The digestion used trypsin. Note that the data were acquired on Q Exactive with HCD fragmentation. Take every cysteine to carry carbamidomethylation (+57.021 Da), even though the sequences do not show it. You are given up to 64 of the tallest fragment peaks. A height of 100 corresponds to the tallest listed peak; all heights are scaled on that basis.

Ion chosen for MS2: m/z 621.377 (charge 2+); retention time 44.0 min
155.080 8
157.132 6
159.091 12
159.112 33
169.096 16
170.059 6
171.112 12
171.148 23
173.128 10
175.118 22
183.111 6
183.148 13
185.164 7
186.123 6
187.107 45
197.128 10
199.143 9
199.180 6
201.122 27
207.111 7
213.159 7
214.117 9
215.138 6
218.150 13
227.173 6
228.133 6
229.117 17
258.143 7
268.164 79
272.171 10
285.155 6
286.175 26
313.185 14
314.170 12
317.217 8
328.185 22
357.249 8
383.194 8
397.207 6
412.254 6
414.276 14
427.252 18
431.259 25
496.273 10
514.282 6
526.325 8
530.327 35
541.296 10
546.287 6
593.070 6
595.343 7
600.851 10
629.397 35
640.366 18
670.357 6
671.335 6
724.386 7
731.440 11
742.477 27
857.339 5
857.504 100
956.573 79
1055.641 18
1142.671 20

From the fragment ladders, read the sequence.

The precursor ion (m/z 621.377, charge 2+) has a neutral mass of 1240.739 Da.

y series from the C-terminal end, starting value H2O + H+ (19.018):
y2 218.150: +199.132 = a gap that fits A + K (order open)
y3 317.217: +99.067 = V
y4 431.259: +114.042 = N
y5 530.327: +99.068 = V
y6 629.397: +99.070 = V
y7 742.477: +113.080 = L/I
y8 857.504: +115.027 = D
y9 956.573: +99.069 = V
y10 1055.641: +99.068 = V
y11 1142.671: +87.030 = S
MH+ minus the last y ion: 99.08 = V

b series from the N-terminal end, starting value H+ (1.007):
b2 187.107: +186.100 = a gap that fits S + V (order open)
b3 286.175: +99.068 = V

From these steps alone: VSVVDLVVNV(199.132 Da). L is written for L/I.

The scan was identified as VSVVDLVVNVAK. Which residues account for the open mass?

AK accounts for the 199.132 gap (calc. 199.132).
The peptide's calculated mass is 1240.739 Da.

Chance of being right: 99%
Marked peaks:
ion	m/z
a2	159.11
b2-H2O	169.10
internal VA	171.11
internal VV-CO	171.15
internal LV-CO	185.16
internal VN-CO	186.12
b2	187.11
internal VV	199.14
y2-NH3	201.12
internal LV	213.16
internal VN	214.12
y2	218.15
internal DL	229.12
b3-H2O	268.16
internal NVA	285.16
b3	286.18
internal VVN	313.19
internal VVD	314.17
y3	317.22
internal VDL	328.19
internal VVNV	412.25
internal VVDL	427.25
y4	431.26
y5	530.33
b6-H2O	595.34
y6	629.40
y7	742.48
y8	857.50
y9	956.57
y10	1055.64
y11	1142.67